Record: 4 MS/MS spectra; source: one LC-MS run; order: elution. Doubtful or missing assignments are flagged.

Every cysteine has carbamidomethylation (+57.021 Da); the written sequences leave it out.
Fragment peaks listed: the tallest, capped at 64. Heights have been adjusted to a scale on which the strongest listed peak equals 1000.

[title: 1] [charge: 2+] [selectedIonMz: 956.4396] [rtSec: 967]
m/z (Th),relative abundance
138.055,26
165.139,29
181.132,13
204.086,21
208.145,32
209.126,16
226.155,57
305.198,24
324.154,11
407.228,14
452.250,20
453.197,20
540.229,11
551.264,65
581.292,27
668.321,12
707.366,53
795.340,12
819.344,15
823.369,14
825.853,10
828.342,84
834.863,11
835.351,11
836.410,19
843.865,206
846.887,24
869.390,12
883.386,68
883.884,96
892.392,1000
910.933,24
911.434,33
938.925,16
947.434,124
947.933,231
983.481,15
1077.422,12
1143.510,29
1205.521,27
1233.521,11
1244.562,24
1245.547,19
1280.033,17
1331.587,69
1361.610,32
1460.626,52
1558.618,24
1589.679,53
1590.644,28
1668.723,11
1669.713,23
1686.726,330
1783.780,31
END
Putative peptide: KPPEESTCFERPCFK, very high
Matched peaks: y4 551.264; y5 707.366; y6 836.410; y7 983.481; y8 1143.510; y9 1244.562; y10 1331.587; y11 1460.626; y12 1589.679; y12^2+ 795.340; y13 1686.726; y13^2+ 843.865; y14 1783.780; y14^2+ 892.392; b2 226.155; b4 452.250; b5 581.292; b6 668.321; b10 1205.521; b11 1361.610; b14^2+ 883.386; y13-H2O 1668.723; y13-NH3 1669.713; y13-H2O^2+ 834.863; y13-NH3^2+ 835.351; y14-NH3^2+ 883.884; b2-H2O 208.145; b2-NH3 209.126; b3-H2O 305.198; precursor-H2O^2+ 947.434; precursor-NH3^2+ 947.933; internal PPE 324.154; internal PPEE 453.197; internal PPEES 540.229

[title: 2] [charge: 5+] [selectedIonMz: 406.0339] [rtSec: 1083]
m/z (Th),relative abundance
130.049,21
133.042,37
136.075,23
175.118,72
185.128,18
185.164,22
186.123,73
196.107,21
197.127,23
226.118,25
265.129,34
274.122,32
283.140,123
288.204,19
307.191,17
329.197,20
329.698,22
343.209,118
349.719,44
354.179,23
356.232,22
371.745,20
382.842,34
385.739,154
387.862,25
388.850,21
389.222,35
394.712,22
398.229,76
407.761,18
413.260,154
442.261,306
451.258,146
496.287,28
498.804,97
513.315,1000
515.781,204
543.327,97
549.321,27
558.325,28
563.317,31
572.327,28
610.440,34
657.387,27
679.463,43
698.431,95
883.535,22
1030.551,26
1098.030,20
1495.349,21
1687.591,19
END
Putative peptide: KRLVLCMELANGKPQIR, very high
Matched peaks: y1 175.118; y2 288.204; y4 513.315; y6 698.431; y6^2+ 349.719; y8^2+ 442.261; y9^2+ 498.804; y10^2+ 563.317; b5 610.440; b6^2+ 385.739; b7^2+ 451.258; b8 1030.551; b8^2+ 515.781; b9^2+ 572.327; y4-NH3 496.287; y7-NH3^2+ 398.229; internal LA 185.128; internal GK 186.123; internal PQ 226.118; internal LC 274.122; Imm-C(cam) 133.042

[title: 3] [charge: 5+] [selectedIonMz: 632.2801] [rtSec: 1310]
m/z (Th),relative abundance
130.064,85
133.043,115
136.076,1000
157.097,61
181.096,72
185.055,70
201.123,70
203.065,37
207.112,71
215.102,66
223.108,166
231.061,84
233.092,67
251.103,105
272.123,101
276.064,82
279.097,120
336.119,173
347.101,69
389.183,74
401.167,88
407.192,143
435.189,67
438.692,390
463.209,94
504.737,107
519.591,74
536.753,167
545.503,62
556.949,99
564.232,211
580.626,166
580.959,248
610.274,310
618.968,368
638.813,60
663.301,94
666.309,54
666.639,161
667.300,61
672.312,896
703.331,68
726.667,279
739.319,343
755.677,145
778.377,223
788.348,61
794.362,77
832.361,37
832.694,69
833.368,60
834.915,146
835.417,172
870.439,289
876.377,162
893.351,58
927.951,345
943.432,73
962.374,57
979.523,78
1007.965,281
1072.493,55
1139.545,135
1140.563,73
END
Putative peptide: YDGVEVDDSYCDALTRPEPVHEFCAGR, very high
Matched peaks: y4 463.209; y5 610.274; y6 739.319; y7 876.377; y7^2+ 438.692; y9 1072.493; y9^2+ 536.753; y13^2+ 778.377; y14^2+ 834.915; y14^3+ 556.949; y15^2+ 870.439; y15^3+ 580.626; y16^2+ 927.951; y16^3+ 618.968; y17^2+ 1007.965; y17^3+ 672.312; y18^3+ 726.667; y19^3+ 755.677; y21^3+ 832.361; b2 279.097; b3 336.119; b4 435.189; b5 564.232; b6 663.301; b8 893.351; b9-H2O 962.374; a2 251.103; a4 407.192; internal GV 157.097; internal DS-H2O 185.055; internal DS 203.065; internal VD 215.102; internal DD 231.061; internal DGV 272.123; internal CD 276.064; internal CDA 347.101; internal DGVE 401.167; Imm-C(cam) 133.043; Imm-Y 136.076; y15^3+ isotope 580.959; y21^3+ isotope 832.694; y14^2+ isotope 835.417

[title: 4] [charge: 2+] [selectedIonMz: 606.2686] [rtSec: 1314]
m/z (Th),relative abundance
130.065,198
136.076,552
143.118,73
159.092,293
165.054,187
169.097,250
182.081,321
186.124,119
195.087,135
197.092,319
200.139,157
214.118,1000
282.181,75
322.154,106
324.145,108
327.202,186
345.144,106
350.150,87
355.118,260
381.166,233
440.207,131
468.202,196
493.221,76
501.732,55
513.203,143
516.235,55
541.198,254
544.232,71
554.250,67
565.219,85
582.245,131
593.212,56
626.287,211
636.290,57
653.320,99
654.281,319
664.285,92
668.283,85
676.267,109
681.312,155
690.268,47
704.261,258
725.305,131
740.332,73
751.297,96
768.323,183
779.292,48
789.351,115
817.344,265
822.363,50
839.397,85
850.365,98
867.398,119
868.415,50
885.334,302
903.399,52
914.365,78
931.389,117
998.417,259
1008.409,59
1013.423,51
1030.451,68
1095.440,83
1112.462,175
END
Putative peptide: no peptide assigned

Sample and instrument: The sample analysed here came from Mus musculus. Recorded for this sample: strain: HEK293T (expression host); material: purified recombinant ADAMTSL2-Myc-6xHis protein. The protein sample was treated with trypsin for digestion. Which instrument and fragmentation? Q Exactive and HCD.